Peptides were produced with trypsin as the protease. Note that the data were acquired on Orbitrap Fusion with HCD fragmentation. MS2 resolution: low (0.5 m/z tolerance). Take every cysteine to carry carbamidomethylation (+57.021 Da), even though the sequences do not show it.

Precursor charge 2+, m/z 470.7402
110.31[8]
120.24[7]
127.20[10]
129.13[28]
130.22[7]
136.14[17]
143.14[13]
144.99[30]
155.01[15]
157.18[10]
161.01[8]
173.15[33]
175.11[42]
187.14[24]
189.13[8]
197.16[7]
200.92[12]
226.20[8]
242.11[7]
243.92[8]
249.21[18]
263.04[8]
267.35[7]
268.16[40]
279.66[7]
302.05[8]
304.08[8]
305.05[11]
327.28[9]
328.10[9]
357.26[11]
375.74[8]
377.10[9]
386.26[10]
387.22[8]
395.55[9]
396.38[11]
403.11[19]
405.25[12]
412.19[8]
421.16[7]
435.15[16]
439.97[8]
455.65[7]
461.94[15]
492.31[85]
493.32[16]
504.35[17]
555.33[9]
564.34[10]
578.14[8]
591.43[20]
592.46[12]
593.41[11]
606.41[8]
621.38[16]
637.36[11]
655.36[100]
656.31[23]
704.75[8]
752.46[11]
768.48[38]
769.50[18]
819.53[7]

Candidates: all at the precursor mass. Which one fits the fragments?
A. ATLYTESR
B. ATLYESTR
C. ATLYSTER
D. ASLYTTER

C; ATLYSTER. Totals of matched b and y ions: 7 for A, 8 for B, 10 for C and 5 for D.

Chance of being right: 0.99
Annotated peaks:
  655.36 y5+
  492.31 y4+
  175.11 y1+
  268.16 b3-H2O+
  768.48 y6+
  173.15 b2+
  656.31 y5+ isotope
  769.50 y6+ isotope
  136.14 Imm-Y
  493.32 y4+ isotope
  461.94 prec-H2O++
  405.25 y3+
  637.36 b6+
  157.18 y1-H2O+
  304.08 y2+